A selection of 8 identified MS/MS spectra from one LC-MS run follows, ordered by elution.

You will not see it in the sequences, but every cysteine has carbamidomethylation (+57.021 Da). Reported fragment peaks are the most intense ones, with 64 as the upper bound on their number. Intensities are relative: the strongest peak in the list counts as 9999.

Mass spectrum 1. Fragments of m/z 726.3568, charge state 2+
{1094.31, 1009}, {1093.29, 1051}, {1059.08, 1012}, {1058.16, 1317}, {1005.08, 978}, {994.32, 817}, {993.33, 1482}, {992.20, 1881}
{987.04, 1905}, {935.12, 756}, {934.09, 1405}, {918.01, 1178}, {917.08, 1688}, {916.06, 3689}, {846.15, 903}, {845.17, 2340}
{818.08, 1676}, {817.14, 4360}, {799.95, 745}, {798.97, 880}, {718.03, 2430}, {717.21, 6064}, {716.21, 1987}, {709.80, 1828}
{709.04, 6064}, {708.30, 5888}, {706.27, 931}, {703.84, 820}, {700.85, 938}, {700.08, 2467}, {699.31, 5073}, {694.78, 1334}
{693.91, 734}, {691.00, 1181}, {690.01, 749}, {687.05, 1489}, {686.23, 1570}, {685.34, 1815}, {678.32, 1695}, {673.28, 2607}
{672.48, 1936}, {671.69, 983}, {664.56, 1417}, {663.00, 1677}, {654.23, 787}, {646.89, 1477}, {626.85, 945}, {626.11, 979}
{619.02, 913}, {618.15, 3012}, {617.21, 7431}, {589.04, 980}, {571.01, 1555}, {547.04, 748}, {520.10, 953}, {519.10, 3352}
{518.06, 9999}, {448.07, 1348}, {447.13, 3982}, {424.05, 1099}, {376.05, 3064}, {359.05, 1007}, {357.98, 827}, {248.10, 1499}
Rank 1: EAGTTM(ox)EVVAAQTK (confidence 99%)
Theoretical neutral mass: 1450.6974 Da
Measured neutral mass: 1450.699 Da
Matched peaks: 518.06 y5+ | 617.21 y6+ | 717.21 p-H2O++ | 817.14 b8-H2O+ | 447.13 y4+ | 519.10 y5+ 13C | 376.05 y3+ | 618.15 y6+ 13C | 845.17 y8+ | 716.21 y7+ | 992.20 y9+ | 818.08 b8-H2O+ 13C | 248.10 y2+ | 993.33 y9+ 13C | 934.09 b9+ | 448.07 y4+ 13C | 1093.29 y10+ | 359.05 b4+ or y3-NH3+ | 589.04 b6-H2O+ | 626.11 y12++ | 846.15 y8+ 13C | 357.98 y3-H2O+ | 935.12 b9+ 13C | 547.04 y10++

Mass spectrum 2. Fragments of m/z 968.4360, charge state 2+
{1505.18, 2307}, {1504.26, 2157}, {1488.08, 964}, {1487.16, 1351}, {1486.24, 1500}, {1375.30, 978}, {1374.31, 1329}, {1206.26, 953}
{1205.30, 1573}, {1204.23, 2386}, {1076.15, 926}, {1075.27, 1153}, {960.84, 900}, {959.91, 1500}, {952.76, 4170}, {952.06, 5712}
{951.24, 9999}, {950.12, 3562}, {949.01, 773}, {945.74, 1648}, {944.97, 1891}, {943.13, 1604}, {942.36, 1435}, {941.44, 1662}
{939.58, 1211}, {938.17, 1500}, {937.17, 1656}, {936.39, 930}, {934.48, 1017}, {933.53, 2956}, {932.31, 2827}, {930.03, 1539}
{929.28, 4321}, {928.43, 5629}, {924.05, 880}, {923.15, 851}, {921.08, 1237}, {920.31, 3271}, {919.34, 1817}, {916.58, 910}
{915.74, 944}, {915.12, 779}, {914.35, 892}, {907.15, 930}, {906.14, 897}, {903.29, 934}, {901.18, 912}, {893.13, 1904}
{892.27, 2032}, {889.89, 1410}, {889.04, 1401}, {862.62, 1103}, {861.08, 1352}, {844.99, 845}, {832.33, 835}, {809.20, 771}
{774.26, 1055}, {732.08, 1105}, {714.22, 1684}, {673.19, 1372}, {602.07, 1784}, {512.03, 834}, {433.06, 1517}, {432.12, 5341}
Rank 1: GTNECGIEDDATAGLPSTK (confidence 99%)
Theoretical neutral mass: 1934.8528 Da
Measured neutral mass: 1934.857 Da
Matched peaks: 432.12 y4+ | 1204.23 y12+ | 1505.18 b15+ 13C | 1504.26 b15+ | 602.07 y6+ | 1205.30 y12+ 13C | 433.06 y4+ 13C | 1486.24 b15-H2O+ | 673.19 y7+ | 861.08 b8+ | 1487.16 b15-H2O+ 13C | 1374.31 y14+ or b14-NH3+ | 1075.27 y11+ | 732.08 b7+ | 774.26 y8+ | 1076.15 y11+ 13C | 832.33 y16++

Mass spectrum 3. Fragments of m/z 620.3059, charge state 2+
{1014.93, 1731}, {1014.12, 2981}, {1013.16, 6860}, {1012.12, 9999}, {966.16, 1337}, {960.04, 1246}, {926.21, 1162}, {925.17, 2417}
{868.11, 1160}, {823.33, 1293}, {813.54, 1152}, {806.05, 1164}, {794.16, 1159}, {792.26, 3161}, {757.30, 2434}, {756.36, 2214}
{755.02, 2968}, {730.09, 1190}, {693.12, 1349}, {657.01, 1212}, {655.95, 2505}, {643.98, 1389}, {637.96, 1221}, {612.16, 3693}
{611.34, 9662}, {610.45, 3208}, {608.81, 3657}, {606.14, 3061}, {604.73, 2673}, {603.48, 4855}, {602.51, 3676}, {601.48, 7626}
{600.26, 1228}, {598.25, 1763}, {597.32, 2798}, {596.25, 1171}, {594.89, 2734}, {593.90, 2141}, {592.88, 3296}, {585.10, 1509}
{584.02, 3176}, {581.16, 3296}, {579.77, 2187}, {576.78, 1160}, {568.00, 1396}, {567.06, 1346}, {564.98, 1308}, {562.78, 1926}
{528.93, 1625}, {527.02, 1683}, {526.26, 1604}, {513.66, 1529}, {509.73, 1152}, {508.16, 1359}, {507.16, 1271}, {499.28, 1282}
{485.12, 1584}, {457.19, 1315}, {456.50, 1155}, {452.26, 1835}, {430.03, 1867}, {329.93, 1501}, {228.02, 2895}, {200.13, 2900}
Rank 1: NISGLVECYGK (confidence 99%)
Theoretical neutral mass: 1238.5965 Da
Measured neutral mass: 1238.597 Da
Matched peaks: 1012.12 y9+ | 611.34 p-H2O++ | 1013.16 y9+ 13C | 584.02 b6+ | 755.02 y6+ | 655.95 y5+ | 925.17 y8+ | 527.02 y4+ | 485.12 b5+ | 585.10 b6+ 13C | 567.06 b6-NH3+ | 637.96 y5-H2O+ | 657.01 y5+ 13C | 926.21 y8+ 13C | 868.11 y7+

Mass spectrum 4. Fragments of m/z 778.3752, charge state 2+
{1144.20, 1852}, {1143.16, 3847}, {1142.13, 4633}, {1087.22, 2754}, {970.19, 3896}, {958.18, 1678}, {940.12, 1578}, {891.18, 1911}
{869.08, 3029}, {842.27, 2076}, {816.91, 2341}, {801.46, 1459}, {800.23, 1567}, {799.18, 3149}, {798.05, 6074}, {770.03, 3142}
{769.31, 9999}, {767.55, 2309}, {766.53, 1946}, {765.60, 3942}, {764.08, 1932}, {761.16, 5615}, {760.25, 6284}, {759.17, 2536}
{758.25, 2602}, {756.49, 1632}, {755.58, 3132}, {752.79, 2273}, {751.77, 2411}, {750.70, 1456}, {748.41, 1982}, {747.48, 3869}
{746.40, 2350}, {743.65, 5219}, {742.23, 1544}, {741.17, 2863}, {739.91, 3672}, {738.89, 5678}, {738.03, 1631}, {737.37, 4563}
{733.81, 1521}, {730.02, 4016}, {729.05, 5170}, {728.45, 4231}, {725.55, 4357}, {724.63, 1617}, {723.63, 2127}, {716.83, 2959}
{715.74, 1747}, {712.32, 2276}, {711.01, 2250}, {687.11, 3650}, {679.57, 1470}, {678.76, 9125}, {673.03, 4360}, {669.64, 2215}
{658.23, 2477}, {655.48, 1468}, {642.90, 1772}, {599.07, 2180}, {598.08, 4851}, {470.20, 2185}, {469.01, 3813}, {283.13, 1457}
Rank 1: AQTLGDTASLEFM(ox)R (confidence 99%)
Theoretical neutral mass: 1554.7348 Da
Measured neutral mass: 1554.736 Da
Matched peaks: 769.31 p-H2O++ | 678.76 y12++ | 798.05 y6+ | 598.08 y4+ | 1142.13 y10+ | 970.19 y8+ | 1143.16 y10+ 13C | 469.01 y3+ | 687.11 b7+ | 799.18 y6+ 13C | 869.08 y7+ | 741.17 b8-NH3+ | 1087.22 b11+ | 758.25 b8+ | 711.01 y5+ | 599.07 y4+ 13C | 958.18 b10+ | 742.23 b8-NH3+ 13C

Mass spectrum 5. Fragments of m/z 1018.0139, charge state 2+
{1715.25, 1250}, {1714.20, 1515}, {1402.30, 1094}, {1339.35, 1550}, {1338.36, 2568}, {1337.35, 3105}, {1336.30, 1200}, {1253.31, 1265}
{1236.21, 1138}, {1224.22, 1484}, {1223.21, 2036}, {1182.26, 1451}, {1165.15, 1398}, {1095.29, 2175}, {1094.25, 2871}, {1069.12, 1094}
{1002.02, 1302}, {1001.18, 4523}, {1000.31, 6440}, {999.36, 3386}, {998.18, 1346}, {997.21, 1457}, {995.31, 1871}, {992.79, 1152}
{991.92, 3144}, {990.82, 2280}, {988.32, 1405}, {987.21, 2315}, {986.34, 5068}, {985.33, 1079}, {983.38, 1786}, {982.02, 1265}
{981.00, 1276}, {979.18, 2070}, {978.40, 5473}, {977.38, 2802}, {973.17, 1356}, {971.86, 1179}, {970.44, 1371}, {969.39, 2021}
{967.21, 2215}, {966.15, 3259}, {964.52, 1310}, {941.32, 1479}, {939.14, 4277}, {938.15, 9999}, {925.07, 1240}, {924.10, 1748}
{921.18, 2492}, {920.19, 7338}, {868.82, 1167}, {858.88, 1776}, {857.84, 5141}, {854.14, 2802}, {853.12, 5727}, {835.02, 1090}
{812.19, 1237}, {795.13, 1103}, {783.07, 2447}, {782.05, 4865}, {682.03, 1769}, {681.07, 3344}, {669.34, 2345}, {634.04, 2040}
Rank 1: ANLTNANLEGALATGNTSFR (confidence 99%)
Theoretical neutral mass: 2034.0130 Da
Measured neutral mass: 2034.013 Da
Matched peaks: 853.12 y8+ | 782.05 y7+ | 681.07 y6+ | 966.15 y9+ | 1094.25 y11+ | 854.14 y8+ 13C | 783.07 y7+ 13C | 967.21 y9+ 13C | 1095.29 y11+ 13C | 1223.21 y12+ | 924.10 b9-NH3+ | 1224.22 y12+ 13C | 941.32 b9+ | 1182.26 b12+ | 1253.31 b13+ | 925.07 b9-NH3+ 13C | 812.19 b8+ | 1336.30 y13+ or b14-H2O+ | 868.82 y17++ | 795.13 b8-NH3+ | 1069.12 b11+

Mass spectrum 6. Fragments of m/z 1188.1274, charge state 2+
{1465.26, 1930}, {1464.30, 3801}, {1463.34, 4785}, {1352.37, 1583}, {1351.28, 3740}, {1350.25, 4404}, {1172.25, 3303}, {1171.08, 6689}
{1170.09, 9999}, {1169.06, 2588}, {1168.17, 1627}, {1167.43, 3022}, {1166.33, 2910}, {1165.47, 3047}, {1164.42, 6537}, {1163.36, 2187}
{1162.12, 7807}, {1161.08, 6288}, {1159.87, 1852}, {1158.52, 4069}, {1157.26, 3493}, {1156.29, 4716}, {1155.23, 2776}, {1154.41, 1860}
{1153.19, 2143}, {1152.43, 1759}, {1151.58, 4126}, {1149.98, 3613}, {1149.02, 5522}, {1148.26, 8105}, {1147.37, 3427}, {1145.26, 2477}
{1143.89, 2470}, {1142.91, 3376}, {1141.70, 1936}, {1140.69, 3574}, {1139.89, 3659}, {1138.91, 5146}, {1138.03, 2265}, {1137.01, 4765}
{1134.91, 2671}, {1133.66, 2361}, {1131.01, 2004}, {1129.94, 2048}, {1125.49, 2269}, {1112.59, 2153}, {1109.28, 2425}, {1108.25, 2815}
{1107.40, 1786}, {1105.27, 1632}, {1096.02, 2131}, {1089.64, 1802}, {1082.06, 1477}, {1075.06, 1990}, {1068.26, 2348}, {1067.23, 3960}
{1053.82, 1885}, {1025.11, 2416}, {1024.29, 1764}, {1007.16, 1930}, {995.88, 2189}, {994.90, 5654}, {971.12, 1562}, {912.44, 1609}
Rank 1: SVAEPLLSDLPSVPRPEEPQSK (confidence 90%)
Theoretical neutral mass: 2374.2380 Da
Measured neutral mass: 2374.240 Da
Matched peaks: 994.90 y18++ | 1463.34 y13+ | 1350.25 y12+ | 1067.23 y9+ | 1464.30 y13+ 13C | 1351.28 y12+ 13C | 1025.11 b10+ | 1068.26 y9+ 13C | 1007.16 b10-H2O+

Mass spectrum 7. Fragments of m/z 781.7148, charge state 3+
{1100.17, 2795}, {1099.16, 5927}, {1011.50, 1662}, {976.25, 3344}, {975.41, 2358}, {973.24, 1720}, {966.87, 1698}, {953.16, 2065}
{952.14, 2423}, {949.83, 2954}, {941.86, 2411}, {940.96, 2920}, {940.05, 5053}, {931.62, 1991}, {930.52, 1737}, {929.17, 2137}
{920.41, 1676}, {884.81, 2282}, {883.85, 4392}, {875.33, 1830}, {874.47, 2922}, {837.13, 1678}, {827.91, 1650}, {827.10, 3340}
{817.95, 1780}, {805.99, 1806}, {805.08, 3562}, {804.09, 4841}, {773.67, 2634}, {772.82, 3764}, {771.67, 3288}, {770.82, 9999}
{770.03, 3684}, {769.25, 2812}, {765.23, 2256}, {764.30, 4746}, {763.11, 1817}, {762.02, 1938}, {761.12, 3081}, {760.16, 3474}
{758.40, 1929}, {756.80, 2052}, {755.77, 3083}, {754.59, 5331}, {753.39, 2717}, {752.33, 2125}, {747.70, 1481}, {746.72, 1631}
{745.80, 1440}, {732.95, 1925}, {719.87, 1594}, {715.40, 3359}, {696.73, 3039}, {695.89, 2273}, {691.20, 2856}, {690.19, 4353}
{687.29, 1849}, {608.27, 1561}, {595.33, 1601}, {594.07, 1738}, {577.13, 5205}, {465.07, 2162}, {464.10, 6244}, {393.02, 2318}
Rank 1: KQDDGPYPTELM(ox)DFLIAM(ox)VK (confidence 90%)
Theoretical neutral mass: 2342.1174 Da
Measured neutral mass: 2342.123 Da
Matched peaks: 770.82 y13++ | 464.10 y4+ | 1099.16 b19++ or y9+ | 577.13 y5+ | 940.05 b16++ | 804.09 b7+ | 883.85 b15++ | 690.19 y6+ | 976.25 b17++ | 827.10 b14++ | 696.73 b12++ | 393.02 y3+ | 465.07 y4+ 13C | 687.29 b12-H2O++ | 966.87 b17-H2O++

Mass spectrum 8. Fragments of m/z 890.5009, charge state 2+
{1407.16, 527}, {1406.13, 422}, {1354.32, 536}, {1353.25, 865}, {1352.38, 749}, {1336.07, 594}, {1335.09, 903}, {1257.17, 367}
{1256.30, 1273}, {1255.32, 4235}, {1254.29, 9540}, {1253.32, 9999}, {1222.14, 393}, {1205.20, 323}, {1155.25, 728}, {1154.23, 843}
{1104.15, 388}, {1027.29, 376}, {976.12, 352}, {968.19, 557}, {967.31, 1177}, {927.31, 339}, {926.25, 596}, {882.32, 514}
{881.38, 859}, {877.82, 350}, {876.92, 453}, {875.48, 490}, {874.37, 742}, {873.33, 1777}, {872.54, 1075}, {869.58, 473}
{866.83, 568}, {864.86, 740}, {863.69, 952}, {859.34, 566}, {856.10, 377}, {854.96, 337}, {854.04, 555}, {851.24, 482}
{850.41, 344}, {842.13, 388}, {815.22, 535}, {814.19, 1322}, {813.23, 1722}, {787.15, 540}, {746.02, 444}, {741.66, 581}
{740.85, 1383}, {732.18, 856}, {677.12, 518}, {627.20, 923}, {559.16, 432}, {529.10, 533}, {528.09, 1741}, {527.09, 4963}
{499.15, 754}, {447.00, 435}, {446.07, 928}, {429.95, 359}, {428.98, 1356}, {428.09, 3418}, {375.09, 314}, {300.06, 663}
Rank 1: LWQVPETLPEEVLVK (confidence 90%)
Theoretical neutral mass: 1778.9818 Da
Measured neutral mass: 1778.987 Da
Matched peaks: 1253.32 y11+ | 1254.29 y11+ 13C | 527.09 b4+ | 428.09 b3+ | 528.09 b4+ 13C | 813.23 y7+ | 740.85 y13++ | 428.98 b3+ 13C | 967.31 b8+ | 627.20 y11++ | 881.38 p-H2O++ | 499.15 a4+ | 300.06 b2+ | 926.25 y8+ | 968.19 b8+ 13C | 1027.29 y9+ | 927.31 y8+ 13C

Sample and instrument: Cleaved with trypsin. Fragmentation mode: CID. Expect fragment mass errors of up to 0.5 m/z.